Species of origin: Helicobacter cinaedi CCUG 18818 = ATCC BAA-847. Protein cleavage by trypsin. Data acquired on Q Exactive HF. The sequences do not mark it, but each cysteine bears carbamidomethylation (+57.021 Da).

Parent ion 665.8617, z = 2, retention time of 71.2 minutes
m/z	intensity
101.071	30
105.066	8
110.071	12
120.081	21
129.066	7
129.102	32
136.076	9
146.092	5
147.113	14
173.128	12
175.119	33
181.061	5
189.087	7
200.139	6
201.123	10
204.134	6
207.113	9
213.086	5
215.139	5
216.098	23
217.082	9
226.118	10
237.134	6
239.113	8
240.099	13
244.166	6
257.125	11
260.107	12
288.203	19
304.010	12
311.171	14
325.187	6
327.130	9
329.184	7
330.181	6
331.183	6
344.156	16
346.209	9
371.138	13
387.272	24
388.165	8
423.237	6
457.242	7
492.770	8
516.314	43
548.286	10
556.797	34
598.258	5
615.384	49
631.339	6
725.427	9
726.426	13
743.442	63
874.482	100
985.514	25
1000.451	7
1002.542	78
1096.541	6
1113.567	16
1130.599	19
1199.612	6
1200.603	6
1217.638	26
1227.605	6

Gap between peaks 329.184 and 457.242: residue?
The spacing comes out at 128.058. That corresponds to glutamine (Q), residue mass 128.059.

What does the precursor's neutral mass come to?
The value is 1329.709 Da, the product of (m/z − 1.00728) and 2.

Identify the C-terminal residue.
R, arginine.

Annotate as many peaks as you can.
y7 874.482; y8 1002.542; y6 743.442; y5 615.384; y4 516.314; y9-H2O^2 556.797; y1 175.119; imm. Q 101.071; y10 1217.638; y8-NH3 985.514; y3 387.272; internal SQ 216.098; y2 288.203; y9 1130.599; internal SQQ 344.156; y9-NH3 1113.567; b3-H2O 311.171; a2 173.128; internal QM 260.107; internal QQ 257.125; b2 201.123; y6-H2O 725.427; y8-H2O^2 492.770; internal QQM 388.165; b4 457.242; b3 329.184; y10-NH3 1200.603; y10-H2O 1199.612

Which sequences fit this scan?
1) ISQQMQVEVLR (prob. 0.99)

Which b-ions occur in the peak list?
b2, b3 and b4.

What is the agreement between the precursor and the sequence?
A theoretical m/z of 665.8610 puts the error at +1.0 ppm.